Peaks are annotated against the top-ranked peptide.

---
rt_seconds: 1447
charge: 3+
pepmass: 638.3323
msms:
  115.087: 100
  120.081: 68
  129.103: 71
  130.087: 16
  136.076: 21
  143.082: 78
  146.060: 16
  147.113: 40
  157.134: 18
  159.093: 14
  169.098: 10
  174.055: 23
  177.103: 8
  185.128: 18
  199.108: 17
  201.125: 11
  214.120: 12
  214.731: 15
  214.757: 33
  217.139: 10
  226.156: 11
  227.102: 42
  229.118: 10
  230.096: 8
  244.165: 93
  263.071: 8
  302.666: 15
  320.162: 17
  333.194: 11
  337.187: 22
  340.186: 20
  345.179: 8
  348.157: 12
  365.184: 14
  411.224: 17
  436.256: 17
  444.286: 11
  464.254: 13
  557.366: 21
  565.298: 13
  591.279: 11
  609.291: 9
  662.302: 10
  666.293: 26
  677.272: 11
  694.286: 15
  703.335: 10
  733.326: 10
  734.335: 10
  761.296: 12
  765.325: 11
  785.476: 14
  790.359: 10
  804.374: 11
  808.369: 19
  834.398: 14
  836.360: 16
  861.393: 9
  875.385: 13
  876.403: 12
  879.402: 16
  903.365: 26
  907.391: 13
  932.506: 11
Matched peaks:
* 120.081 = immonium F
* 129.103 = y1-H2O
* 130.087 = y1-NH3
* 136.076 = immonium Y
* 147.113 = y1
* 226.156 = y2-H2O
* 244.165 = y2
* 345.179 = b3
* 444.286 = y4
* 557.366 = y5
* 591.279 = b5-H2O
* 609.291 = b5
* 785.476 = y7
* 834.398 = b8
* 932.506 = y8
Possible identities:
1. TDKTYPAGFM[Oxidation]DIISIPK 0.99
Precursor error: +5.2 ppm
Share of listed intensity explained: 32%
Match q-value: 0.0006
Protein match: 40S ribosomal protein S4 (LOC100846406, I1HLR2)

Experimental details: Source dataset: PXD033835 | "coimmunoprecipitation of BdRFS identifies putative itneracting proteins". Origin (species): Brachypodium distachyon. Sample conditions: material: leaf; health: healthy; extract: co-immunoprecipitation eluate, in-gel trypsin digest. Enzyme used for proteolysis: trypsin. Instrument = Q Exactive HF; fragmentation = HCD.